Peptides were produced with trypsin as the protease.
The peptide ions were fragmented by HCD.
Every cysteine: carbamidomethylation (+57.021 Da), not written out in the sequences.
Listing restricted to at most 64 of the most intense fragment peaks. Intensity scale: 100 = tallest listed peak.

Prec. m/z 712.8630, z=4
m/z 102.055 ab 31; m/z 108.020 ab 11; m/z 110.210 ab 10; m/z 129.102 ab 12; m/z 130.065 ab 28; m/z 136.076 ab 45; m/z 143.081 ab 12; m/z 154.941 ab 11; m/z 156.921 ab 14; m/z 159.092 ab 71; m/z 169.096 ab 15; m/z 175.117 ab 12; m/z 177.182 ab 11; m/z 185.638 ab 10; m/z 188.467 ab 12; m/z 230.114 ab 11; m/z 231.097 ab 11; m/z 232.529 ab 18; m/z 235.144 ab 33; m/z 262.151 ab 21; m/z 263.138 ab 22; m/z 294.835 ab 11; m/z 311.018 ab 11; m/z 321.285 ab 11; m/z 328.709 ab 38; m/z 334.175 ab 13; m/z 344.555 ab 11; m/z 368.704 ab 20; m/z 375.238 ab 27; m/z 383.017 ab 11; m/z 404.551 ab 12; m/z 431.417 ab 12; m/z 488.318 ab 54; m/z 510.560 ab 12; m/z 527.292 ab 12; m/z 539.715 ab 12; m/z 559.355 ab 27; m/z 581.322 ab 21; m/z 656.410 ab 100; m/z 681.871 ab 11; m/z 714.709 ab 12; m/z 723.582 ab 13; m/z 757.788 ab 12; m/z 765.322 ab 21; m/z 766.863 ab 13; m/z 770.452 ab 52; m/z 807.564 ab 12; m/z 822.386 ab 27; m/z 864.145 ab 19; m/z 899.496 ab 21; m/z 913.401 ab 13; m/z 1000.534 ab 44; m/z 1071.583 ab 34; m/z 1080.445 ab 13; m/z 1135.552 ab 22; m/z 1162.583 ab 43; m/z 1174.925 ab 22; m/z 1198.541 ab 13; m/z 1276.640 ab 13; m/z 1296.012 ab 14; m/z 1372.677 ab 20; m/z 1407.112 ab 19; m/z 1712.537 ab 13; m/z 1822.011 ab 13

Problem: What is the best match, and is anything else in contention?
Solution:
1. YNKWETIEAWTQQVATENPALISR | confident, 99%

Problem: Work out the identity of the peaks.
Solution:
* 102.055 = imm E
* 136.076 = imm Y
* 159.092 = imm W
* 169.096 = int. PA
* 175.117 = y1
* 230.114 = int. TQ
* 231.097 = int. ET
* 262.151 = y2
* 328.709 = y6^2+
* 375.238 = y3
* 488.318 = y4
* 527.292 = y10-H2O^2+
* 559.355 = y5
* 656.410 = y6
* 766.863 = b12-H2O^2+
* 770.452 = y7
* 822.386 = b6
* 899.496 = y8
* 1000.534 = y9
* 1071.583 = y10
* 1135.552 = b9

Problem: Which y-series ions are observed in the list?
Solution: y1, y2, y3, y4, y5, y6, y7, y8, y9 and y10.